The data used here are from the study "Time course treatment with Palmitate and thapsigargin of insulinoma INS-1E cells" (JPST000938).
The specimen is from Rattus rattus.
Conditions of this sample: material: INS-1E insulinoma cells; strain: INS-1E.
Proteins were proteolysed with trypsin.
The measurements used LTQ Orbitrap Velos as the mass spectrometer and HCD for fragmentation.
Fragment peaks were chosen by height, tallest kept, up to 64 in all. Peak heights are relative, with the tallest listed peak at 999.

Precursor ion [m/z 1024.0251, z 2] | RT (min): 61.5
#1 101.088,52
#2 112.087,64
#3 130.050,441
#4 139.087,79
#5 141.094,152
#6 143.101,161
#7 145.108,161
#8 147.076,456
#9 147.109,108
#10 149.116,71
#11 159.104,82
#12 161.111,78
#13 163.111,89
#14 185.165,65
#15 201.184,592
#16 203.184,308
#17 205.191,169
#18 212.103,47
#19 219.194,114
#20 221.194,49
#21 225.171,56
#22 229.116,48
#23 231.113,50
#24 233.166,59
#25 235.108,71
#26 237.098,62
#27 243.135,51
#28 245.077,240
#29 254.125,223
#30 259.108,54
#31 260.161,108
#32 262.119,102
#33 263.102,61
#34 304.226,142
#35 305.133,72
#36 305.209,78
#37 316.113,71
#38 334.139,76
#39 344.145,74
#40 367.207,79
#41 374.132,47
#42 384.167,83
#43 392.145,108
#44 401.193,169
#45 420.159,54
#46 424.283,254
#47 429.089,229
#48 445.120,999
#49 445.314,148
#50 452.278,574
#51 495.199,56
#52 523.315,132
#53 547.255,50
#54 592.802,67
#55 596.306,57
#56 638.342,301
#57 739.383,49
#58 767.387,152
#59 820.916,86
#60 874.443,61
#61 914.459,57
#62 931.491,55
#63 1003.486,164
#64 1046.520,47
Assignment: [iTRAQ8plex]-FADEFNRLVEDFLQ [0.99]
Elemental formula: C87[13C]7H139N22[15N]O28; Error: -0.4 ppm; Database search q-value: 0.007; Order not fixed by the main ion series: N6-R7, L8-D11
Interpreted peaks:
147.076: y(1)
260.161: y(2)
452.278: b(1)
523.315: b(2)
638.342: b(3)
767.387: b(4)
914.459: b(5)
592.802: b(7)^2+
820.916: b(11)^2+
130.050: y(1)-NH3
243.135: y(2)-NH3
424.283: a(1)
739.383: a(4)
316.113: internal ADE
344.145: internal VED
374.132: internal DEF-H2O
392.145: internal DEF
547.255: internal EFNR
112.087: immonium R-NH3
305.209: cleaved tag